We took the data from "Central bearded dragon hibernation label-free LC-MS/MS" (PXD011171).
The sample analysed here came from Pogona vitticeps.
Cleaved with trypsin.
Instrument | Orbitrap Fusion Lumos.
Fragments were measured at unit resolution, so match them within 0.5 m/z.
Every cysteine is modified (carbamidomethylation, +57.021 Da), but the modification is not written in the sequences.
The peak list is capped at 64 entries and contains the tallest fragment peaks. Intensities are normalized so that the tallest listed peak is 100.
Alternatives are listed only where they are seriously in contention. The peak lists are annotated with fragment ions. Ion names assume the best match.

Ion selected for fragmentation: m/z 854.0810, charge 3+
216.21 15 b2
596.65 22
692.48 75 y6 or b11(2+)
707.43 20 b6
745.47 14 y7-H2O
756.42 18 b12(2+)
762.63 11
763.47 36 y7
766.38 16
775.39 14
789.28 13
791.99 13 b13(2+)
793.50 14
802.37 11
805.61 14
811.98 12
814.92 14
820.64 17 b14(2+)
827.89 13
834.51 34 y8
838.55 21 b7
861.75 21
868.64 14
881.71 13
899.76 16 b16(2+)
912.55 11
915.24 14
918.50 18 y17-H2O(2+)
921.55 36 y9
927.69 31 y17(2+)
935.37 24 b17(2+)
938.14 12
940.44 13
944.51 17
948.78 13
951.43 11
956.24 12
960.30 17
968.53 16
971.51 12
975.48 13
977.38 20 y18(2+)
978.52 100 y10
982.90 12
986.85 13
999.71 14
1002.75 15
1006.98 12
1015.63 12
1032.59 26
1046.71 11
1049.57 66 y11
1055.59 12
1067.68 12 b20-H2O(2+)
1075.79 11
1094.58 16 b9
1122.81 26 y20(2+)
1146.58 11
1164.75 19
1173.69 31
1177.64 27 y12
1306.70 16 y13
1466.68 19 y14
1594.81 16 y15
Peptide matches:
#1 SKTYQVMKQCEQAGSAAPSVFSR | 0.99
Modifications: only the fixed ones | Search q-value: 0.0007 | From protein: Musculoskeletal embryonic nuclear protein 1 (LOC110080623, A0ABM5FKC3) | Position in protein: 352-374 | Species: Pogona vitticeps